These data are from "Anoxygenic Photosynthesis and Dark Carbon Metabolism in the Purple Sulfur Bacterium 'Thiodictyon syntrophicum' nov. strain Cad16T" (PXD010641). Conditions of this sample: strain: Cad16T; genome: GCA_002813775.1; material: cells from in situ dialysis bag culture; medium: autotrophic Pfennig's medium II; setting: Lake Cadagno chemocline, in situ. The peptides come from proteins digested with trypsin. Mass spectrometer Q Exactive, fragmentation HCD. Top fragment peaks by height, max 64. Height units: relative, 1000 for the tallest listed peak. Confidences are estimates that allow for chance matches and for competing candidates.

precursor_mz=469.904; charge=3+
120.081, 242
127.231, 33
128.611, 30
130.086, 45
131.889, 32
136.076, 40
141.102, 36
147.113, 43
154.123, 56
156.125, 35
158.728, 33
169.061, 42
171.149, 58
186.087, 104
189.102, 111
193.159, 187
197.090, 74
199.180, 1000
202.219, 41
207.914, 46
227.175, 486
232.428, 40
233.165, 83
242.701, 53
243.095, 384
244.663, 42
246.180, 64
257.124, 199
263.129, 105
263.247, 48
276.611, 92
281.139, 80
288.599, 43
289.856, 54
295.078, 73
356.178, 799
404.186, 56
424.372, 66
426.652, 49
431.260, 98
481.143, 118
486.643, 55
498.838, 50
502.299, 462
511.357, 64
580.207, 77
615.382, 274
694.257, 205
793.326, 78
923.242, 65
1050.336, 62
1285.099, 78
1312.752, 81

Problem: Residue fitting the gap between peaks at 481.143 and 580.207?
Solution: The spacing of 99.064 matches valine (V), whose residue mass is 99.068.

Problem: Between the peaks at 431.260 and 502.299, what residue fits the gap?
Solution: Delta = 71.039; match: alanine (A) (residue mass 71.037).

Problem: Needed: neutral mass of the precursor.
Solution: 1406.690 Da [(m/z − 1.00728) × 3].

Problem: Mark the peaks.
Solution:
147.113: y1
246.180: y2
431.260: y4
502.299: y5
615.382: y6
295.078: b2
481.143: b4
580.207: b5
694.257: b6
793.326: b7
130.086: y1-17
257.124: internal-ANA

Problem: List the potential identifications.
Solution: {"M[Oxidation]M[Oxidation]EGVNVLANAVK": "confident, 99%"}

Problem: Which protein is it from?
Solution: Chaperonin GroEL (groEL, A0A2K8U353), residues 16 to 28.